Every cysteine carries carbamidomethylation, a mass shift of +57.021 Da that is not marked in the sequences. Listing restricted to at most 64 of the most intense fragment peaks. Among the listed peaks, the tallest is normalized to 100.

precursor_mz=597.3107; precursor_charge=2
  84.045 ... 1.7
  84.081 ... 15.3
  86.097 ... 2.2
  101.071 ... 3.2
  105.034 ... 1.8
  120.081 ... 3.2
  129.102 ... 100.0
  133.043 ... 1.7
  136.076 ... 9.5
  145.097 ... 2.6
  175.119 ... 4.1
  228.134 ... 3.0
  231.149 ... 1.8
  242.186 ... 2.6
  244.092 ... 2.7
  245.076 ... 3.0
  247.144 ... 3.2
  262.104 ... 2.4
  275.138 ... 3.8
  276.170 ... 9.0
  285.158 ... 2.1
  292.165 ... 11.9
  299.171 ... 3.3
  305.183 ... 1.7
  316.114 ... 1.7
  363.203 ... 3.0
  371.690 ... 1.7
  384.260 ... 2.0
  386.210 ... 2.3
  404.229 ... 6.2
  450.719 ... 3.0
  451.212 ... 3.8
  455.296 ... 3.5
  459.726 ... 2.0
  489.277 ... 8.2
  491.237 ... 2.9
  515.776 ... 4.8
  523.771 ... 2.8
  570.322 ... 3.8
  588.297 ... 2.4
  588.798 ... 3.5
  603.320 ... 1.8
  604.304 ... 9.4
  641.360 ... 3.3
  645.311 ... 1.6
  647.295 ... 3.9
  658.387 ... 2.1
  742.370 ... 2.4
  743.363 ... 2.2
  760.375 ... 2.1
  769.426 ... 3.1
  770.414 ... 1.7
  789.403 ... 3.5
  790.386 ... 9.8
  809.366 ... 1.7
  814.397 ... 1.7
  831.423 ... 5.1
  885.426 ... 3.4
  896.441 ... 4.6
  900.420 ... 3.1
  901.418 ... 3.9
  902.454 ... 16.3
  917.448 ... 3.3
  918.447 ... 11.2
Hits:
* YKAALKADAQD	99%
PTMs: none
Cleavages seen: 6 of 10
Observed mass: 1192.607 Da
Fragment matches: {"262.104": "y2", "647.295": "y6", "760.375": "y7", "831.423": "y8", "902.454": "y9", "515.776": "y10^2", "292.165": "b2", "363.203": "b3", "244.092": "y2-18", "245.076": "y2-17", "316.114": "y3-17", "742.370": "y7-18", "743.363": "y7-17", "371.690": "y7-18^2", "814.397": "y8-17", "885.426": "y9-17", "275.138": "b2-17", "658.387": "b6-17", "588.297": "parent-18^2", "588.798": "parent-17^2", "384.260": "int KAAL", "84.045": "Imm-Q-17", "84.081": "Imm-K-17", "86.097": "Imm-L/I", "101.071": "Imm-Q", "136.076": "Imm-Y"}

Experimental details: The study covers Homo sapiens and Mus musculus. Digestion of the proteins employed trypsin. Measured on Q Exactive.